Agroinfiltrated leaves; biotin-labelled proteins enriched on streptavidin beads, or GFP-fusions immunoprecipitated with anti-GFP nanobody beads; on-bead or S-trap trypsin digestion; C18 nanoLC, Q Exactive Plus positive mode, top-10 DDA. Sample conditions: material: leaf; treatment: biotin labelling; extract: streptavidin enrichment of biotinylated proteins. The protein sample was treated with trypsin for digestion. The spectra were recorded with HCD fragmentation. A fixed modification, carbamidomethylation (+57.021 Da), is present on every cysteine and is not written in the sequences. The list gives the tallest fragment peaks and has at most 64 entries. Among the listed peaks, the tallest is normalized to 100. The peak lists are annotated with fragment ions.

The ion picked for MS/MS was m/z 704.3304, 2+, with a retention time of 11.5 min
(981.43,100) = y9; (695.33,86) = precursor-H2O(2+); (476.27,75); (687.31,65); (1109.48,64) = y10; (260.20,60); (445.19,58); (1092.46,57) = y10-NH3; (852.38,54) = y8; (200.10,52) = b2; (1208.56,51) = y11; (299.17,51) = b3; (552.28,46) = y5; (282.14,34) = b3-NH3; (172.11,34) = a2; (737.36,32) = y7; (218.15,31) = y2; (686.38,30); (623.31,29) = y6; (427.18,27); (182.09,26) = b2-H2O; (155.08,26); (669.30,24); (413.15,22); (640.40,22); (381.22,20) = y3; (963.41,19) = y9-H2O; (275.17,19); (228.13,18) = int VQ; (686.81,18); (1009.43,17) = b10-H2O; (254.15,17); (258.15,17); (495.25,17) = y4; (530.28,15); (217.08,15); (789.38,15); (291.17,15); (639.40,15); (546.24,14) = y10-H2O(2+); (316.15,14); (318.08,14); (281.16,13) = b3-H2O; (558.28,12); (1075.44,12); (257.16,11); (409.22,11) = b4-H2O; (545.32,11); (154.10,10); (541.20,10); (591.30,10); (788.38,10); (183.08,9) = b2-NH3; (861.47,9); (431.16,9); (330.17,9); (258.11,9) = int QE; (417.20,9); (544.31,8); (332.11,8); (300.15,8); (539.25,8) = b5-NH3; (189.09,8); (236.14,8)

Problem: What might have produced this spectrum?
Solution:
* QAVQEDNAGNYAK | 0.99

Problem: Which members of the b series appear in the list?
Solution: b2 and b3.